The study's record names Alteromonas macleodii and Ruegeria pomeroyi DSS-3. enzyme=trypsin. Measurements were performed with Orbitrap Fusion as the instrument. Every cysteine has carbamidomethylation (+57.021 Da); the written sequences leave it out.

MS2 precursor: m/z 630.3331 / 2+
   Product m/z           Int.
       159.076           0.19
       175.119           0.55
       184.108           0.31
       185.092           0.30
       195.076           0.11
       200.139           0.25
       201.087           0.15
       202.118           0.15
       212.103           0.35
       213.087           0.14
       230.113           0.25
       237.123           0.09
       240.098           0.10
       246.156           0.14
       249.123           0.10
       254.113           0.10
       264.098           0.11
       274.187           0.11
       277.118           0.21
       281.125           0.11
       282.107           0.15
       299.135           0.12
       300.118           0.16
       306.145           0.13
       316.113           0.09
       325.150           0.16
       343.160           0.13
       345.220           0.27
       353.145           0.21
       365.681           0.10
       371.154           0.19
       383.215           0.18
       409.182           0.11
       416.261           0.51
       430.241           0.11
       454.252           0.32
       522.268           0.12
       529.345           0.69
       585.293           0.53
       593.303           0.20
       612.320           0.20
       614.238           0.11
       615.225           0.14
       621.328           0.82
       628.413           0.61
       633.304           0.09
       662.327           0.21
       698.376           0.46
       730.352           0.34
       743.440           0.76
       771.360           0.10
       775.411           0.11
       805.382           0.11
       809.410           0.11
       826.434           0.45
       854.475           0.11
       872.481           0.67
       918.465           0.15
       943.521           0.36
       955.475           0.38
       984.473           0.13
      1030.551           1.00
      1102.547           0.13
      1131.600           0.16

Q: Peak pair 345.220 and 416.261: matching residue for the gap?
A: The difference is 71.041, which corresponds to alanine (A), residue mass 71.037.

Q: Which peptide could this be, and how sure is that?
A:
#1 QTSAEDVLAAVR | 99%

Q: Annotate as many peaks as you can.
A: 175.12 y1, 274.19 y2, 345.22 y3, 416.26 y4, 529.35 y5, 628.41 y6, 743.44 y7, 872.48 y8, 943.52 y9, 1030.55 y10, 1131.60 y11, 230.11 b2, 854.48 y8-H2O, 212.10 b2-H2O, 213.09 b2-NH3, 299.14 b3-H2O, 300.12 b3-NH3, 371.15 b4-NH3, 614.24 b6-H2O, 615.23 b6-NH3, 202.12 a2, 621.33 parent-H2O^2, 159.08 SA internal, 201.09 AE internal, 316.11 AED internal
Likely co-fragmented peptide: AAHEIAPDLLMPAGCPTK/3 at m/z 631.32, with 409.18 b4, 522.27 b5, 593.30 b6, 633.30 y6, 730.35 y7, 805.38 b8, 918.47 b9